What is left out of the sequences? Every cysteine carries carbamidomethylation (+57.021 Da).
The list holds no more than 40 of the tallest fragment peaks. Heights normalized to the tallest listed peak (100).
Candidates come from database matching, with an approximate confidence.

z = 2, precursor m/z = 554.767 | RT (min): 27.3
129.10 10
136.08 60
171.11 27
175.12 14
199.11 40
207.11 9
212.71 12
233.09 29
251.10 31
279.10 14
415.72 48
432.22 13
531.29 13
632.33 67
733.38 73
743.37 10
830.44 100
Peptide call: YDPTTVQER (confidence 99%)
Calculated monoisotopic mass: 1107.5197 Da; Cleavages seen: 6 of 8; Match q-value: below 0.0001; Protein: DNA polymerase I (polA, A0AAJ6ARJ9)
Explained peaks:
- y1, 175.12
- y3, 432.22
- y4, 531.29
- y5, 632.33
- y6, 733.38
- y7, 830.44
- y7++, 415.72
- b2, 279.10
- a2, 251.10
- PT-CO internal, 171.11
- PT internal, 199.11
- Y immonium, 136.08

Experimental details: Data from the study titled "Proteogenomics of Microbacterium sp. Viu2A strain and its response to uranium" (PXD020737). Species of origin: Microbacterium sp. Recorded for this sample: strain: Viu2A. The protease used was trypsin. Instrument for these spectra: Q Exactive HF.